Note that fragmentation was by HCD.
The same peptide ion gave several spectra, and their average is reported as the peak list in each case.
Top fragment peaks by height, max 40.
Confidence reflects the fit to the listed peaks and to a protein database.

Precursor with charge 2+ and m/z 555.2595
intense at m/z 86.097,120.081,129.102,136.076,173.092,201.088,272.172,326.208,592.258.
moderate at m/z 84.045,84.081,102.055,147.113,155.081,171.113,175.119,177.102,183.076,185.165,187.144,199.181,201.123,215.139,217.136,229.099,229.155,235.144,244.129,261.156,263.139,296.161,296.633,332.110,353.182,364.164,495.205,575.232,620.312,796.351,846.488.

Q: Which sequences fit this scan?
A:
1. EALGFPMCNK: firm, 99%

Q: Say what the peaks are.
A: 147.113 = y1; 261.156 = y2; 364.164 = y3; 495.205 = y4; 592.258 = y5; 296.633 = y5++; 796.351 = y7; 201.088 = b2; 129.102 = y1-H2O; 244.129 = y2-NH3; 575.232 = y5-NH3; 183.076 = b2-H2O; 296.161 = b3-H2O; 353.182 = b4-H2O; 102.055 = a1; 173.092 = a2; 171.113 = int(LG); 229.099 = int(PM); 332.110 = int(PMC); 84.045 = immonium E-H2O; 84.081 = immonium K-NH3; 86.097 = immonium L/I; 120.081 = immonium F

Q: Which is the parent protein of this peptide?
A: Glycine--tRNA ligase alpha subunit (glyQ, P00960), residues 292 to 301.